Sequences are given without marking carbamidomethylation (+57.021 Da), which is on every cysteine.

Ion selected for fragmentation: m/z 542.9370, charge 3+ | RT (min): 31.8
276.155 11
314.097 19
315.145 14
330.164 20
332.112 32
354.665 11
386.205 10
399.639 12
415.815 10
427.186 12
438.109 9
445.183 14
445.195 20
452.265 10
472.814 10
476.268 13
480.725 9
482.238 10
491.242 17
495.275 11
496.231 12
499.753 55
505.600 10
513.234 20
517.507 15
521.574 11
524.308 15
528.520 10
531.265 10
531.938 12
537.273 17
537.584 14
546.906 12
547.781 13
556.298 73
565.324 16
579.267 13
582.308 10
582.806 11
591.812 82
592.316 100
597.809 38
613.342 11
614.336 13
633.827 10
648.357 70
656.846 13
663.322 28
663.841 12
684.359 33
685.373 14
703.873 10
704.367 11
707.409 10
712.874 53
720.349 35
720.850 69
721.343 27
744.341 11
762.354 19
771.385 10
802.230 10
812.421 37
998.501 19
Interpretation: DSELALWQAHTVEK - 90%
PTMs: none
Chemical formula: C72H111N19O24
Monoisotopic mass: 1625.8049 Da
Precursor mass error: -9.7 ppm
Intensity explained: 54%
Neutral mass: 1625.789 Da
Residues whose order the peaks leave open: D1-S2, A9-H10, T11-V12, E13-K14
Assigned peaks: y2 (276.155), b3-H2O (314.097), int WQ (315.145), int SEL (330.164), b3 (332.112), b4-H2O (427.186), b4 (445.195), y4 (476.268), y8-NH3++ (491.242), y8++ (499.753), precursor-NH3+++ (537.273), y9-NH3++ (547.781), y9++ (556.298), y10-H2O++ (582.806), y10++ (591.812), y10++ 13C (592.316), y11++ (648.357), y6 (684.359), y12-H2O++ (703.873), y12-NH3++ (704.367), y12++ (712.874), y7 (812.421), y8 (998.501)

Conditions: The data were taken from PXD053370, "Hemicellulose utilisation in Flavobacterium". The analysed material came from Flavobacterium sp. F52. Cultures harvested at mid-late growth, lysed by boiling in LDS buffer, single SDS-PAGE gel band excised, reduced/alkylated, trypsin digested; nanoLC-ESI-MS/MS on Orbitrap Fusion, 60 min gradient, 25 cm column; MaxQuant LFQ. The proteins underwent trypsin digestion. The instrument was Orbitrap Fusion.